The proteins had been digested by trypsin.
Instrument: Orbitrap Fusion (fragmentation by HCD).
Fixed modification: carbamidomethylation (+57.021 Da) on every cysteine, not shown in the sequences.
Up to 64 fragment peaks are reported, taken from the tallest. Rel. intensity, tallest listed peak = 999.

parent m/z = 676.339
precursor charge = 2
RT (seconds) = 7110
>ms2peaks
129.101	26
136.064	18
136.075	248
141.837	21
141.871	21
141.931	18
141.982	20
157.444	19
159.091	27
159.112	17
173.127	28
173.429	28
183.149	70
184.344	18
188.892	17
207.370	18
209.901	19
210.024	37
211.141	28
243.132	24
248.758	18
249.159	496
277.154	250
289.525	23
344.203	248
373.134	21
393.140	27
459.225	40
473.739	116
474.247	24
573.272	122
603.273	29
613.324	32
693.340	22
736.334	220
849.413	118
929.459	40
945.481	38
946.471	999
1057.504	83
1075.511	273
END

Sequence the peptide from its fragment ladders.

The precursor ion (m/z 676.339, charge 2+) has a neutral mass of 1350.663 Da.

y series, read from the C-terminus, starting from water plus a proton (19.018):
y 344.203: +325.185 = an unresolved gap
y 459.225: +115.022 = D
y 573.272: +114.047 = N
y 736.334: +163.062 = Y
y 849.413: +113.079 = L/I
y 946.471: +97.058 = P
y 1075.511: +129.040 = E
From the final y ion to the whole peptide (MH+): 276.16 = maybe L/I + Y; order not shown

Result: (276.16 Da)EPLYND(325.185 Da), incomplete where a mass is shown. L = Leu or Ile.

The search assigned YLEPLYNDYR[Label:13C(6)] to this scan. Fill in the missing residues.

276.16 = YL (calculated 276.147)
325.185 = YR[Label:13C(6)] (calculated 325.185)
Whole peptide: calculated 1350.655 Da, measured 1350.663.

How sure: good
Fragment ions: 136.075 [imm. Y], 243.132 [LE internal], 249.159 [a2+], 277.154 [b2+], 344.203 [y2+], 393.140 [YND internal], 459.225 [y3+], 473.739 [y7++], 573.272 [y4+], 603.273 [PLYND internal], 736.334 [y5+], 849.413 [y6+], 946.471 [y7+], 1057.504 [y8-H2O+], 1075.511 [y8+]